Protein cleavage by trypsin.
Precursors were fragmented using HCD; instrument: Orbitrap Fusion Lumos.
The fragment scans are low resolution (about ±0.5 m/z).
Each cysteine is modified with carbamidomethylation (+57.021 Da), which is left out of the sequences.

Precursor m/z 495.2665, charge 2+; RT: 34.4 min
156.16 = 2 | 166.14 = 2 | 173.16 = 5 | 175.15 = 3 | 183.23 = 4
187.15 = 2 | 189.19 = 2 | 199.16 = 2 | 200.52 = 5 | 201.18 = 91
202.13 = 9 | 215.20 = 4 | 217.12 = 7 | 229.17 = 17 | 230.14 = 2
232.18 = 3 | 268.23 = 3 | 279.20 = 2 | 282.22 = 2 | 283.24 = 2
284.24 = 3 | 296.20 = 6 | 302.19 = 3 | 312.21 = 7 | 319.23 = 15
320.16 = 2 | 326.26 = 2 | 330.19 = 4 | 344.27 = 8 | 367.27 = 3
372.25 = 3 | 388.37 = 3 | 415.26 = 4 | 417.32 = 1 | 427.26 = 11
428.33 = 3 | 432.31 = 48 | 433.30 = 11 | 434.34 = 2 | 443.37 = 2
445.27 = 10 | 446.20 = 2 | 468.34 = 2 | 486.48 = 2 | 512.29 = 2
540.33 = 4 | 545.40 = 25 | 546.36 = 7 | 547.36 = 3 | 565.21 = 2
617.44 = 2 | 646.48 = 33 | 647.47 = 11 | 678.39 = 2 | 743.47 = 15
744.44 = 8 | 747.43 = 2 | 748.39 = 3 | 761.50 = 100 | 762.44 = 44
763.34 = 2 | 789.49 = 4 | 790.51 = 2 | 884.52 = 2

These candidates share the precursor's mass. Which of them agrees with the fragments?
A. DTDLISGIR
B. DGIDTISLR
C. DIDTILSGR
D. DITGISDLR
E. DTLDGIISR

Answer C: DIDTILSGR.

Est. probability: 99%
Labelled peaks: y1 = 175.15; a2 = 201.18; y2-17 = 215.20; b2 = 229.17; y2 = 232.18; y3-17 = 302.19; y3 = 319.23; b3 = 344.27; y4-17 = 415.26; b4-18 = 427.26; b4-18 isotope = 428.33; y4 = 432.31; y4 isotope = 433.30; b4 = 445.27; b4 isotope = 446.20; b5-18 = 540.33; y5 = 545.40; y5 isotope = 546.36; y6 = 646.48; y6 isotope = 647.47; y7-18 = 743.47; y7 = 761.50; y7 isotope = 762.44